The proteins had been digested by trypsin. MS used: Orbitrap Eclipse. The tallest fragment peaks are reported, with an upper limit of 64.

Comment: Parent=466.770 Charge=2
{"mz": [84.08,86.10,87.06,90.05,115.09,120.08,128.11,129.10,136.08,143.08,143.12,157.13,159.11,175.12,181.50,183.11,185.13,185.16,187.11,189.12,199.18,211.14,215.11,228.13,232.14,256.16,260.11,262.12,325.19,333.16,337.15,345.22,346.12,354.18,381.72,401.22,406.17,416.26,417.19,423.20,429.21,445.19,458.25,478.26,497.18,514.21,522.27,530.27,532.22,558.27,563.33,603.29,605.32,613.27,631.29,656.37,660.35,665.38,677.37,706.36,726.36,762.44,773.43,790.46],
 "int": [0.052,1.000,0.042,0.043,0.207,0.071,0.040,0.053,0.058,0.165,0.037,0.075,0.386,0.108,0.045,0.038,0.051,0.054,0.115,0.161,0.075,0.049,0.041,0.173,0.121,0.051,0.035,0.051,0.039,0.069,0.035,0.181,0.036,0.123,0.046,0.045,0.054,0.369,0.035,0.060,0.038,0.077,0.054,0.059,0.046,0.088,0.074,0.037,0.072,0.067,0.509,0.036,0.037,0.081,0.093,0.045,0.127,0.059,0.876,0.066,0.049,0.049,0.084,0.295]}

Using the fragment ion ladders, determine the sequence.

The neutral mass is 931.525 Da for the 2+ precursor at m/z 466.770.

y ions in order from the C-terminus, measured from water plus a proton (19.018):
y1 175.12: +156.10 = R
y2 232.14: +57.02 = G
y3 345.22: +113.08 = L/I
y4 416.26: +71.04 = A
y5 563.33: +147.07 = F
y6 677.37: +114.04 = N
y7 790.46: +113.09 = L/I
Difference between MH+ and the last y ion: 142.07 = possibly A + A

b series read N-terminus first; origin at a proton (1.007):
b2 143.08: +142.07 = possibly A + A
b3 256.16: +113.08 = L/I

From these steps alone: [142.07]LNFALGR. Mass does not tell L from I, so L stands for either.

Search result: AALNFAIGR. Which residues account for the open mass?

142.07 Da is AA, whose residues add up to 142.074.
The peptide's calculated mass is 931.524 Da.

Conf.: confident, 99%
Labelled peaks: 86.10 -> L/I immonium | 677.37 -> y6 | 563.33 -> y5 | 416.26 -> y4 | 790.46 -> y7 | 115.09 -> a2 | 345.22 -> y3 | 228.13 -> int(LN) | 143.08 -> b2 | 660.35 -> y6-17 | 232.14 -> y2 | 175.12 -> y1 | 773.43 -> y7-17 | 157.13 -> int(AL-28) | 120.08 -> F immonium | 333.16 -> int(NFA) | 458.25 -> precursor-17(2+) | 262.12 -> int(NF) | 256.16 -> b3 | 185.13 -> int(AL) | 87.06 -> N immonium | 215.11 -> y2-17